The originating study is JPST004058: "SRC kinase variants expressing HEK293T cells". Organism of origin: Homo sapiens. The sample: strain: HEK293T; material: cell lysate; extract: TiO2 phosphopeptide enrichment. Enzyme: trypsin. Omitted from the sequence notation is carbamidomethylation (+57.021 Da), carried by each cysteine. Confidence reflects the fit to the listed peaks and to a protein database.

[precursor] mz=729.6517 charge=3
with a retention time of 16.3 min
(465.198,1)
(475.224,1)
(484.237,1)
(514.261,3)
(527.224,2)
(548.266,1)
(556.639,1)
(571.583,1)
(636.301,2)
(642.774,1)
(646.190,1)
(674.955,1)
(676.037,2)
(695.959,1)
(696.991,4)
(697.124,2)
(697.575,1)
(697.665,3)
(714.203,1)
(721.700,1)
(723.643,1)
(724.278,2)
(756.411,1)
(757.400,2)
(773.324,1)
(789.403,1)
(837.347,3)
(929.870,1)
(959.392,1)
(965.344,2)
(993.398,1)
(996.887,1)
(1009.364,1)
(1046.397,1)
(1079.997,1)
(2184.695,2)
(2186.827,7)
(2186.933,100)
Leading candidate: LREDNKT[+79.9663]DEGPDTPSYNR (weak); alternatively LREDNKTDEGPDT[+79.9663]PSYNR (very weak); alternatively LREDNKTDEGPDTPSY[+79.9663]NR (very weak)
The fragments leave the site open.
Taxon: Homo sapiens
Neutral mass: 2185.933 Da
Interpreted peaks (best match):
(465.198,1) "?"
(475.224,1) "y(8)(2+)"
(484.237,1) "?"
(514.261,3) "b(4)"
(527.224,2) "?"
(548.266,1) "?"
(556.639,1) "?"
(571.583,1) "?"
(636.301,2) "y(5)"
(642.774,1) "?"
(646.190,1) "?"
(674.955,1) "?"
(676.037,2) "?"
(695.959,1) "?"
(696.991,4) "prec-H3PO4(3+)"
(697.124,2) "?"
(697.575,1) "?"
(697.665,3) "?"
(714.203,1) "?"
(721.700,1) "?"
(723.643,1) "prec-H2O(3+)"
(724.278,2) "?"
(756.411,1) "b(6)"
(757.400,2) "?"
(773.324,1) "?"
(789.403,1) "?"
(837.347,3) "y(14)(2+)"
(929.870,1) "?"
(959.392,1) "y(16)(2+)"
(965.344,2) "?"
(993.398,1) "?"
(996.887,1) "?"
(1009.364,1) "?"
(1046.397,1) "?"
(1079.997,1) "?"
(2184.695,2) "?"
(2186.827,7) "?"
(2186.933,100) "prec"